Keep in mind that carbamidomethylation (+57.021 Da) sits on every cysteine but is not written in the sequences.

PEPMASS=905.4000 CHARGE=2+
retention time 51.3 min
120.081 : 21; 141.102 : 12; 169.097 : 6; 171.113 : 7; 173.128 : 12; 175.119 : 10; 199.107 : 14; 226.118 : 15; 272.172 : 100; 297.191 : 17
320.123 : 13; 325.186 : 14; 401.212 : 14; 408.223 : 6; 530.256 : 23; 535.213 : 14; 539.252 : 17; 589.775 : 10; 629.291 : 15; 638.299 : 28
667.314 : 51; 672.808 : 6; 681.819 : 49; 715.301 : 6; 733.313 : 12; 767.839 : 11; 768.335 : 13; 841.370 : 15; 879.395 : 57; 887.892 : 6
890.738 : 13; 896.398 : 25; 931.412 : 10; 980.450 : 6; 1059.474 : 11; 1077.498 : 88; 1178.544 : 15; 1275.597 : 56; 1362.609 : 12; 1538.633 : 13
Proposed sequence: GAFGDSPTPTPDHEEPR
P(correct): 90%
Mods: none
Theoretical neutral mass: 1808.7966 Da
Mass error: -6.1 ppm
Explained intensity: 88%
Backbone bonds with an ion: 13 of 16
Species: Homo sapiens
Neutral mass: 1808.785 Da
Residues the ladder does not order: G1-A2, G4-D5, P11-D12
Explained peaks:
y2	272.172
y9	1077.498
y7	879.395
y11	1275.597
y5	667.314
y12^2	681.819
y11^2	638.299
prec-H2O^2	896.398
y4	530.256
immonium F	120.081
y9^2	539.252
y15^2	841.370
y11-H2O^2	629.291
y10	1178.544
y3	401.212
b6	535.213
internal PT	199.107
internal FGD	320.123
b15	1538.633
y14^2 iso1	768.335
b8	733.313
y12	1362.609
y14^2	767.839
y9-H2O	1059.474
b10	931.412
y1	175.119
y10^2	589.775
internal PT-CO	171.113
y12-H2O^2	672.808
b8-H2O	715.301
y8	980.450

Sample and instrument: The biological material was derived from Homo sapiens. How were the ions fragmented? By HCD.